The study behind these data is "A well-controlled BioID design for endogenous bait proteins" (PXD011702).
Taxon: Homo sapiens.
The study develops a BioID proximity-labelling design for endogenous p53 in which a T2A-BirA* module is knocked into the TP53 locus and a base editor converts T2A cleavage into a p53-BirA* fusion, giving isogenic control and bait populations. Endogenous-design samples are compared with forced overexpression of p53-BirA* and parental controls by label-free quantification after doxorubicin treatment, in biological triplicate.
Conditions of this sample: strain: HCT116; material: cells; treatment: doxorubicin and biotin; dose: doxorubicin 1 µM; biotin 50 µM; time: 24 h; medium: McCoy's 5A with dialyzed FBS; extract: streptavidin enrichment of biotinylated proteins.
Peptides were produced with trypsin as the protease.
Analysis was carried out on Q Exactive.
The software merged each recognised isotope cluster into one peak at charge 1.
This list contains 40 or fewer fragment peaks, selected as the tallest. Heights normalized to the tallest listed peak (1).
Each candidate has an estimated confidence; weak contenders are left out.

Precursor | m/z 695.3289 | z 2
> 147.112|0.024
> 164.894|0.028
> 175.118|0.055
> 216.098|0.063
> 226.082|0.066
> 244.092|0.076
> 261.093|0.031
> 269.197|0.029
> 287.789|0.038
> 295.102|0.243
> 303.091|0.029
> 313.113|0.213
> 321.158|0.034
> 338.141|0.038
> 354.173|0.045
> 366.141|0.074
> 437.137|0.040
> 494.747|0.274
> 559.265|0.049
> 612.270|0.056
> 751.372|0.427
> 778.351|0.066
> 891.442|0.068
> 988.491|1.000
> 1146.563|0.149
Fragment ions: 147.112 [y1 +K]; 778.351 [y7]; 891.442 [y8 +L]; 988.491 [y9 +P]; 494.747 [y9 2+]; 1146.563 [y11 +SA]; 244.092 [b2 +EN]; 226.082 [b2-H2O]; 313.113 [b3-H2O]; 216.098 [a2]
Possible identities:
- ENSAPLEENTTGK [0.90]
Modifications: none
Formula: C56H92N16O25
Share of listed intensity explained: 62%
Bond coverage: 5 of 12
Protein's organism: Homo sapiens
Precursor neutral mass: 1388.643 Da
Residues the ladder does not order: E1-N2, S3-A4, E7-G12